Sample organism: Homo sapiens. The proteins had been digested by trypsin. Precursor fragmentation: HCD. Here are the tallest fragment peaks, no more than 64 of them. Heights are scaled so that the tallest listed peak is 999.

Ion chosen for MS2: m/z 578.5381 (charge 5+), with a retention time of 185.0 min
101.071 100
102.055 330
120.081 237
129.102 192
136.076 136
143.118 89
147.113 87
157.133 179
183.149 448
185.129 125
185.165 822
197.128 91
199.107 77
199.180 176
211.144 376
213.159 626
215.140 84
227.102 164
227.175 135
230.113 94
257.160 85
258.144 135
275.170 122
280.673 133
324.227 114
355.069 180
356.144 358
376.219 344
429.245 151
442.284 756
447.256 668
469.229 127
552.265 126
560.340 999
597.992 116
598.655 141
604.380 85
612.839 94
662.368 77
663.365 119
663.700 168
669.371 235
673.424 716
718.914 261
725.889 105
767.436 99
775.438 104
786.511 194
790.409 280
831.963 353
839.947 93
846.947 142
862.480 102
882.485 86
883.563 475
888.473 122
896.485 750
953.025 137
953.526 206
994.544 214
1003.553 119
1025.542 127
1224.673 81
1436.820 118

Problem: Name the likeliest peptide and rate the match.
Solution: VLVAQHDVYKGLLPEELTPLILATQK - very high

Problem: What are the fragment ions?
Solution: 101.071 immonium Q; 102.055 immonium E; 129.102 y1-H2O; 136.076 immonium Y; 147.113 y1; 157.133 internal-LA-CO; 183.149 internal-LP-CO; 185.129 internal-LA; 185.165 a2; 197.128 internal-LT-H2O; 199.107 internal-TP; 199.180 internal-LL-CO; 211.144 internal-LP; 213.159 b2; 215.140 internal-LT; 227.102 internal-PE; 227.175 internal-LL; 230.113 internal-TQ; 257.160 y2-H2O; 258.144 y2-NH3; 275.170 y2; 280.673 y5^2+; 324.227 internal-LLP; 356.144 internal-PEE; 376.219 y3; 429.245 y4-H2O; 442.284 y8^2+; 447.256 y4; 469.229 internal-LPEE; 560.340 y5; 597.992 b16^3+; 662.368 b12^2+; 669.371 b18^3+; 673.424 y6; 718.914 b13^2+; 767.436 b14^2+; 786.511 y7; 831.963 b15^2+; 862.480 b8; 883.563 y8; 896.485 b16^2+; 953.025 b17^2+; 953.526 b17^2+ isotope; 994.544 b18-H2O^2+; 1003.553 b18^2+; 1025.542 b9; 1436.820 b13

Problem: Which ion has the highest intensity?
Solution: m/z 560.340 corresponds to y5, i.e. the last 5 residues (LATQK), charge 1+.

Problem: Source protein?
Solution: Electron transfer flavoprotein subunit alpha, mitochondrial (ETFA, P13804), residues 76 to 101.